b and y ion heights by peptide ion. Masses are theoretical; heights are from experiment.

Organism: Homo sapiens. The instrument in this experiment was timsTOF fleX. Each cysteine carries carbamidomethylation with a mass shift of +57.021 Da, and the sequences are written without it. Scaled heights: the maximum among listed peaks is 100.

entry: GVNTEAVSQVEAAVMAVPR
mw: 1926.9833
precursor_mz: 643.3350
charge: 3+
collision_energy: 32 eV
peaks:
  - [573.318, 53, "y5"]
  - [743.423, 25, "y7"]
  - [829.433, 13, "y16^2"]
  - [886.427, 100, "b9"]
  - [943.503, 72, "y9"]
  - [985.495, 12, "b10"]
  - [1042.571, 60, "y10"]
  - [1114.537, 28, "b11"]
  - [1185.575, 61, "b12"]
  - [1257.662, 60, "y12"]
  - [1356.730, 13, "y13"]

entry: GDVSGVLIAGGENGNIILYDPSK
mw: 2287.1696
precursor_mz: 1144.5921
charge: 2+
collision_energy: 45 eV
peaks:
  - [812.451, 85, "b9"]
  - [869.473, 50, "b10"]
  - [926.494, 100, "b11"]
  - [948.540, 42, "y8"]
  - [1055.537, 100, "b12"]
  - [1119.604, 42, "y10"]

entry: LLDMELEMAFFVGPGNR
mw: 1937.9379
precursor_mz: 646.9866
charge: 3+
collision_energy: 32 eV
peaks:
  - [669.337, 43, "y12^2"]
  - [893.463, 48, "y8"]
  - [964.500, 100, "y9"]
  - [975.453, 57, "b8"]
  - [1046.490, 53, "b9"]